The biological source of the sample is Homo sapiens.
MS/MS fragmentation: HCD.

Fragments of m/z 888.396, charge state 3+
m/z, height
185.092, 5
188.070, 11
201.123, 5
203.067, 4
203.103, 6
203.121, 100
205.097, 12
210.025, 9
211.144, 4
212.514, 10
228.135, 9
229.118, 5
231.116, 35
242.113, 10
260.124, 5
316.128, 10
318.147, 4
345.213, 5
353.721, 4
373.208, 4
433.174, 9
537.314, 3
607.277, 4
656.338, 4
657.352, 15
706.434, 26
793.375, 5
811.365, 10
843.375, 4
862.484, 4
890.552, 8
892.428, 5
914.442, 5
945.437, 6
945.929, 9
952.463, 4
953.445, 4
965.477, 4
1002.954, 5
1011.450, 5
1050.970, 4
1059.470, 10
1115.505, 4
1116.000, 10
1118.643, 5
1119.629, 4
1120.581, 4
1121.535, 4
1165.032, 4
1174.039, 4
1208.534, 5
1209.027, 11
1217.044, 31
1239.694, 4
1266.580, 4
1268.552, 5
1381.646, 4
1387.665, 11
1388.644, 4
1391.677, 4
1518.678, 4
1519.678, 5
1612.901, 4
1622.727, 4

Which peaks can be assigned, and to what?
205.097 → y1
811.365 → y6
1011.450 → y8
1268.552 → y10
1381.646 → y11
1518.678 → y12
945.437 → y15(2+)
1059.470 → y17(2+)
1116.000 → y18(2+)
1217.044 → y20(2+)
1266.580 → y21(2+)
231.116 → b2
318.147 → b3
433.174 → b4
316.128 → y2-H2O
1050.970 → y17-NH3(2+)
1165.032 → y19-NH3(2+)
1208.534 → y20-NH3(2+)
203.121 → a2
201.123 → int. DI-CO
203.067 → int. SD
228.135 → int. IN
229.118 → int. DI
1209.027 → y20-NH3(2+)+i
1519.678 → y12+i

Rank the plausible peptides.
MVSDINNGWQHLEQAEKGYEEW (very high, 99%)